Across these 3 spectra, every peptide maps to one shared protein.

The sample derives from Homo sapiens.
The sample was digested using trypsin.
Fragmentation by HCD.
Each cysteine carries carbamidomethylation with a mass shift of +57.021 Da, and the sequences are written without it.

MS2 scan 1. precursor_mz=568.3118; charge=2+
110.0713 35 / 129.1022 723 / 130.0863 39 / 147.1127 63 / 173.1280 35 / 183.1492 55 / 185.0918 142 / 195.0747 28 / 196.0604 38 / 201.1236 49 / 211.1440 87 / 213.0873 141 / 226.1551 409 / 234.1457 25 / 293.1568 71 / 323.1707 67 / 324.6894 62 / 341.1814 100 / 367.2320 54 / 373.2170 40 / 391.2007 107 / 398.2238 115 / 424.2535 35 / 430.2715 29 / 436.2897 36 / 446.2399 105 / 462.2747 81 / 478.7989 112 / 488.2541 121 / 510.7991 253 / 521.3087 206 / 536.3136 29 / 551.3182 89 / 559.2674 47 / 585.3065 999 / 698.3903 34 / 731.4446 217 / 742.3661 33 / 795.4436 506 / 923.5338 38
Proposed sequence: DPKPLPPPM(+15.99)K
Posterior probability: 99%
Ions assigned:
ion	m/z
y1	147.1127
y3	391.2007
y4	488.2541
y5	585.3065
y5²⁺	293.1568
y6	698.3903
y7	795.4436
y7²⁺	398.2238
y8	923.5338
y8²⁺	462.2747
y9²⁺	510.7991
b2	213.0873
b3	341.1814
b5	551.3182
b6²⁺	324.6894
b7²⁺	373.2170
y1-H2O	129.1022
y1-NH3	130.0863
y4-CH4SO	424.2535
y5-CH4SO	521.3087
y7-CH4SO	731.4446
y8-CH4SO²⁺	430.2715
y9-CH4SO²⁺	478.7989
b2-H2O	195.0747
b3-H2O	323.1707
a2	185.0918
precursor-CH4SO²⁺	536.3136
internal PL-CO	183.1492
internal PL	211.1440
internal PK	226.1551
internal PKPL	436.2897

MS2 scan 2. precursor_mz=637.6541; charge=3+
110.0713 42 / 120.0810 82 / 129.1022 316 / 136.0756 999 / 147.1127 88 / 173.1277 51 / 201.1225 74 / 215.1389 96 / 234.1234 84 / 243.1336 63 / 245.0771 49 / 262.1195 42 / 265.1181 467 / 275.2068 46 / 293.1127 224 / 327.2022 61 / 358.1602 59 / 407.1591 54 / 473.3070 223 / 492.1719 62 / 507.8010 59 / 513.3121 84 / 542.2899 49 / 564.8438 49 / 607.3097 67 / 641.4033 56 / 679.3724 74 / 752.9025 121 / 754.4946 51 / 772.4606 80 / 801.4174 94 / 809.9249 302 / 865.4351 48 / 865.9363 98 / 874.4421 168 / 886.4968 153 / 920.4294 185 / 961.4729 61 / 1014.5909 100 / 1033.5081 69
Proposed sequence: YENFDDIKNGLEPTKK
Posterior probability: 99%
Ions assigned:
ion	m/z
y1	147.1127
y2	275.2068
y4	473.3070
y7	772.4606
y8	886.4968
y9	1014.5909
y9²⁺	507.8010
y12²⁺	679.3724
y13²⁺	752.9025
y14²⁺	809.9249
y15²⁺	874.4421
b2	293.1127
b3	407.1591
y1-H2O	129.1022
y14-NH3²⁺	801.4174
y15-H2O²⁺	865.4351
y15-NH3²⁺	865.9363
a2	265.1181
internal LE-CO	215.1389
internal NF-CO	234.1234
internal LE	243.1336
internal NF	262.1195
internal PTK	327.2022
internal NFDD	492.1719
immonium F	120.0810
immonium Y	136.0756

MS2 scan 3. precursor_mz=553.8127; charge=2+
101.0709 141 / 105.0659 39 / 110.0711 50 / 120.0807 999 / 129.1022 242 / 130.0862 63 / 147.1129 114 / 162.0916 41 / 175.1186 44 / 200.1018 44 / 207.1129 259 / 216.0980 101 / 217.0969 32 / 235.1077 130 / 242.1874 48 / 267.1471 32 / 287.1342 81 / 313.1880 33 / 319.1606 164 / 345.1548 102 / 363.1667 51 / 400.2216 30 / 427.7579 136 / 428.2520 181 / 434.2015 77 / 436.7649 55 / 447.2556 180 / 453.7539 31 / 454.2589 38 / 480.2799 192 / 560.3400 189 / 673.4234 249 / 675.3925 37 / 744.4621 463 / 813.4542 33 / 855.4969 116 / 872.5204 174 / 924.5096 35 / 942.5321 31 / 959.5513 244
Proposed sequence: FSQALLKGDK
Posterior probability: 99%
Ions assigned:
ion	m/z
y1	147.1129
y3	319.1606
y4	447.2556
y5	560.3400
y6	673.4234
y7	744.4621
y8	872.5204
y8²⁺	436.7649
y9	959.5513
y9²⁺	480.2799
b2	235.1077
b3	363.1667
b4	434.2015
y1-H2O	129.1022
y1-NH3	130.0862
y8-NH3	855.4969
y8-H2O²⁺	427.7579
y8-NH3²⁺	428.2520
y9-NH3	942.5321
b2-H2O	217.0969
b3-H2O	345.1548
a2	207.1129
internal QA	200.1018
internal SQ	216.0980
internal LK	242.1874
internal SQA	287.1342
internal QAL	313.1880
internal SQAL	400.2216
immonium Q	101.0709
immonium F	120.0807

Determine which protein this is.
Phosphatidylinositol 3-kinase catalytic subunit type 3 (PIK3C3, Q8NEB9).

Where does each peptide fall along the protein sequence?
YENFDDIKNGLEPTKK (405-420), FSQALLKGDK (524-533), DPKPLPPPMK (769-778).

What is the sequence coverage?
covered=36; length=887 residues; coverage=4%